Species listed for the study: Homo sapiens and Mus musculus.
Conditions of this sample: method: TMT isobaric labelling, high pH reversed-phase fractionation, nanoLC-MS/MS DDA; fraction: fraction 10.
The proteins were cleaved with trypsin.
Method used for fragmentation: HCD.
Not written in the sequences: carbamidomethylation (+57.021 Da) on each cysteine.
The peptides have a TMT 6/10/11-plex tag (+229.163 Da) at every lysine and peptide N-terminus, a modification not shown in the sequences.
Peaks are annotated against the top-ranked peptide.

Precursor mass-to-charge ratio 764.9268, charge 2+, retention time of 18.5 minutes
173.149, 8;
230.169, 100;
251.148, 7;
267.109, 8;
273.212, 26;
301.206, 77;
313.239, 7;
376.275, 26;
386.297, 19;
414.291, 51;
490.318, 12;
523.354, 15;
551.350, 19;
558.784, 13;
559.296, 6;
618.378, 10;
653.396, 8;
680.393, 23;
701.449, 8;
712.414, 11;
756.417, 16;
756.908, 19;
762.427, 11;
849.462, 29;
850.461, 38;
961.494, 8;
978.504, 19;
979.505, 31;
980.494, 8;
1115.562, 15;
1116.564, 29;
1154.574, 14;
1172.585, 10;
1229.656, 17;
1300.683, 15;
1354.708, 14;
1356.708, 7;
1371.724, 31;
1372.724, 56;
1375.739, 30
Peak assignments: y1 +K (376.28) | y2 +N (490.32) | y3 +Q (618.38) | y5 +GS (762.43) | y6 +S (849.46) | y7 +E (978.50) | y8 +H (1115.56) | b1 +A (301.21) | b2 +L (414.29) | b3 +H (551.35) | b4 +E (680.39) | a1 (273.21) | a2 (386.30) | a3 (523.35) | parent-NH3(2+) (756.42) | int LH (251.15) | int HE (267.11) | whole tag (230.17)
Hits:
- ALHESGSQNK (confidence 0.99)
Elemental formula: C59[13C]8H111N17[15N]2O21; Monoisotopic mass: 1527.8411 Da; Explained intensity: 56%; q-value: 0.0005; Neutral mass: 1527.839 Da; Stretches of unproven order: G6-S7